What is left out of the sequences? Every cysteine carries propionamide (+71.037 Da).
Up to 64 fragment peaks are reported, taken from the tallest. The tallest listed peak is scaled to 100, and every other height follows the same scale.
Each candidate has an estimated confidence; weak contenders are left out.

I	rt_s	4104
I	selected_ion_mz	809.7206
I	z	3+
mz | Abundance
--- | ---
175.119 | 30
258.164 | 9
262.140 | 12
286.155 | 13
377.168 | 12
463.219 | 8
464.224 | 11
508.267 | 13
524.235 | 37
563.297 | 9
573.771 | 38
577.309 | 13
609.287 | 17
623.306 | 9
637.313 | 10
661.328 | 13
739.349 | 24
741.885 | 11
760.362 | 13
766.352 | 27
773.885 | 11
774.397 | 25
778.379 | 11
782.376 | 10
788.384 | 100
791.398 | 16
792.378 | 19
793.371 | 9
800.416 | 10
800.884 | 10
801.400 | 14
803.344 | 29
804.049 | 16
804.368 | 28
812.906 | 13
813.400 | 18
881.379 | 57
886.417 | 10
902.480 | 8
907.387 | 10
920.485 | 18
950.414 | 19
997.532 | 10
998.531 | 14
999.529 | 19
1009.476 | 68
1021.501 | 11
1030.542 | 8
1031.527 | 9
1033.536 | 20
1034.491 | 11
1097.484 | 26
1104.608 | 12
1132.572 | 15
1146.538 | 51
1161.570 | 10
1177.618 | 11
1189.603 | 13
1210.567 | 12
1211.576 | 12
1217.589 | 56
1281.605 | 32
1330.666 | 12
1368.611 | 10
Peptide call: RQQM[Oxidation]QDFFLAHKDEEWFR
Reliability: 99%
Alternative assignments: none
Formula: C109H155N31O31S
Monoisotopic mass: 2426.1226 Da
Share of listed intensity explained: 51%
Cleavages seen: 11 of 17
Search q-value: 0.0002
Protein's organism: Homo sapiens
Assignments: 788.384: p-CH4SO³⁺; 1009.476: y7; 881.379: y6; 1146.538: y8; 573.771: y8²⁺; 1281.605: b10; 175.119: y1; 803.344: b6; 766.352: y5; 1097.484: b8; 739.349: b6-CH4SO; 950.414: b7; 609.287: y9²⁺; 804.049: p-NH3³⁺; 508.267: y3; 812.906: y12²⁺; 1211.576: b9+i; 1210.567: b9; 1330.666: y10; 773.885: b12²⁺; 886.417: b7-CH4SO; 637.313: y4

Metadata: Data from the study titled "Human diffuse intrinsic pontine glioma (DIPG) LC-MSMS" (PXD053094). Organism: Homo sapiens. Sample details: material: anti-Flag immunoprecipitate from whole-cell lysate; extract: Flag affinity pull-down, SDS-PAGE gel bands. Protein cleavage by trypsin. Note that the data were acquired on Q Exactive HF with HCD fragmentation.